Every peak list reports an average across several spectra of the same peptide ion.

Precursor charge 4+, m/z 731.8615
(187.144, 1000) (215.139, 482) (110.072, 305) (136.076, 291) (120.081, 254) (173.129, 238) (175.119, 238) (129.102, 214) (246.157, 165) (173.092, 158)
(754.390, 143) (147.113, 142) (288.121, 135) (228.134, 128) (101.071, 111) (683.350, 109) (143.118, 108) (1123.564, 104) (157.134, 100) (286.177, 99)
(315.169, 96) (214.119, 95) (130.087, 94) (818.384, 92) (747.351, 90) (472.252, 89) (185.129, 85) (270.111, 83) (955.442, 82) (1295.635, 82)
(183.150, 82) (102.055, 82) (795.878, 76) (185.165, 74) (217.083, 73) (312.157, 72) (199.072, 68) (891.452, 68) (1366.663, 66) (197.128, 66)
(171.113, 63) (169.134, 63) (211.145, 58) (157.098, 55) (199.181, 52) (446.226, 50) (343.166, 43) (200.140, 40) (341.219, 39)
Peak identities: 175.119 y1, 246.157 y2, 472.252 y4, 747.351 y7, 818.384 y8, 955.442 y9, 215.139 b2, 286.177 b3, 683.350 y7-CH4SO, 754.390 y8-CH4SO, 891.452 y9-CH4SO, 1295.635 y13-CH4SO, 197.128 b2-H2O, 1366.663 b28-H2O 2+, 187.144 a2, 129.102 internal GV-CO, 143.118 internal LG-CO, 157.098 internal GV, 157.134 internal LA-CO, 171.113 internal LG, 173.092 internal AT, 185.129 internal LA, 199.072 internal ES-H2O, 214.119 internal GGV, 217.083 internal ES, 228.134 internal LGG, 270.111 internal AES-H2O, 288.121 internal AES, 315.169 internal SLGG, 343.166 internal GGVE, 102.055 imm E, 110.072 imm H
Candidate: TLAESLGGVESLISHAATMTHAGM(+15.99)APEAR
Confidence in the match: 0.90
Modified residues: oxidation on M24
Calculated monoisotopic mass: 2923.4168 Da
Intensity explained: 72%
Bond coverage: 8 of 28
Source protein: Cystathionine gamma-synthase (metB, P00935)
Position in protein: 322-350
Order not fixed by the main ion series: T1-L2, E4-T20, G23-A25, P26-E27

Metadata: Sample from Escherichia coli. MS2 fragmentation method: HCD.